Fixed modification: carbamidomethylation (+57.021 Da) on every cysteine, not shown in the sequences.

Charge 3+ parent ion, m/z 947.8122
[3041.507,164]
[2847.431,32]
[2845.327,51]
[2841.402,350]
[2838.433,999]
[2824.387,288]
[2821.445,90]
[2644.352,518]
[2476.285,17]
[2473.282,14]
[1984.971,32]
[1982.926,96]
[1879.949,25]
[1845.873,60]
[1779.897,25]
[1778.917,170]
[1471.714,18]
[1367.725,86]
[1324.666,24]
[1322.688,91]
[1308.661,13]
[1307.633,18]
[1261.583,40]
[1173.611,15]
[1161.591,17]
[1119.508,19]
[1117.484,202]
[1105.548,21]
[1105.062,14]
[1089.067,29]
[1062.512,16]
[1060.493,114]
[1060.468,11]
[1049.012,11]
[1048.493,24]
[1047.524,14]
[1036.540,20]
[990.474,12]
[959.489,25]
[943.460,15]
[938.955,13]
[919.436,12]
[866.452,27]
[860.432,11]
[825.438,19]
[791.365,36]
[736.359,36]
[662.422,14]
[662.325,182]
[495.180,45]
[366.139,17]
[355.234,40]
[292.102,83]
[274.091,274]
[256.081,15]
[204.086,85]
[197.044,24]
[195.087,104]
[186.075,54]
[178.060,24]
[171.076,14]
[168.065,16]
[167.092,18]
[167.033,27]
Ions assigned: b12-NH3++ 662.325; y9 1036.540; y19++ 1048.493; y20++ 1105.062; y21++ 1161.591; y10 1173.611; y23++ 1307.633; b12-H2O 1322.688; y17 1845.873; y18 1982.926; precursor 2841.402
Match: QVEYLLIHGTADDNVHFQQSAQISK - 0.90
PTMs: none; Chemical formula: C125H193N35O41; Theoretical neutral mass: 2840.4093 Da; Precursor error: +1.9 ppm; Explained intensity: 18%; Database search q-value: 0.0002; Protein match: Dipeptidyl peptidase 4 (DPP4, P27487); Protein positions: 697-721; Species: Homo sapiens; Measured neutral mass: 2840.415 Da

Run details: The sample analysed here came from Homo sapiens. Conditions of this sample: material: kidney glomeruli (laser-microdissected, FFPE biopsy); clinical group: membranous nephropathy. enzyme=trypsin. Data acquired on Q Exactive.